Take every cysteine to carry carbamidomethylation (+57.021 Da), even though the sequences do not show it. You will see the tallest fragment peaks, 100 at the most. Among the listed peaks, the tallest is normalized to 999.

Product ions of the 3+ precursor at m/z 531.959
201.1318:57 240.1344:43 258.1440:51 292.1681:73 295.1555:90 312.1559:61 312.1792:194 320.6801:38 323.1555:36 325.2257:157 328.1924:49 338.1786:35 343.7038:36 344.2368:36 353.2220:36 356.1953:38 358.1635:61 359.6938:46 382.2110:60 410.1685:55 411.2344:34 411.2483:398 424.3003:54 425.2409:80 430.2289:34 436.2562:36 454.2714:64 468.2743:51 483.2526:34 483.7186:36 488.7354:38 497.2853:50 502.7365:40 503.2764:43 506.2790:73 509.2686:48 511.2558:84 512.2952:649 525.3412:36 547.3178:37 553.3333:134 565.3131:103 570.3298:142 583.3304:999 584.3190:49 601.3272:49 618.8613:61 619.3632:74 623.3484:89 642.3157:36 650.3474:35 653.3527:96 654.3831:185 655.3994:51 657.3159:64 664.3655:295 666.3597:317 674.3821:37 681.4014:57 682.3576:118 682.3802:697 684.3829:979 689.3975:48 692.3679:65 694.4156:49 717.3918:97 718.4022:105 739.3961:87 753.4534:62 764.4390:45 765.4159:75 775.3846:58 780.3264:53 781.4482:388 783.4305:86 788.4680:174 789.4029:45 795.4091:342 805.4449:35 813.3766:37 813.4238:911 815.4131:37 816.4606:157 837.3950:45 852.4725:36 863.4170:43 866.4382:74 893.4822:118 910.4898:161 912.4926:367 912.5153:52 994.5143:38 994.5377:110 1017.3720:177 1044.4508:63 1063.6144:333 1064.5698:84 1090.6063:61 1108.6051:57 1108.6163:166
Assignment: DIEKPVVETATVHR
Chance of being right: 99%
Could also be: none found
PTMs: none; Formula: C69H116N20O23; Calculated mass: 1592.8522 Da; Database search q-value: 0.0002; Order not fixed by the main ion series: D1-E3, P5-V6, H13-R14
Marked peaks: 240.13 = internal EK-H2O, 258.14 = internal EK, 292.17 = y5++, 295.16 = y2-NH3, 312.18 = y2, 325.23 = internal KPV, 358.16 = b3, 411.25 = y3, 425.24 = internal PVVE, 454.27 = internal EKPV, 497.29 = y9-H2O++, 506.28 = b9++, 512.30 = y4, 583.33 = y5, 618.86 = y11++, 619.36 = y11++ iso1, 654.38 = a6, 664.37 = b6-H2O, 674.38 = y12-H2O++, 682.38 = b6, 684.38 = y6, 753.45 = a7, 781.45 = b7, 795.41 = y7-H2O, 813.42 = y7, 910.49 = b8, 912.49 = y8, 994.51 = b9-NH3, 994.54 = y9-NH3, 1064.57 = b10-H2O, 1090.61 = y10-H2O, 1108.62 = y10

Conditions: enzyme=trypsin. Analysis was carried out on timsTOF Pro.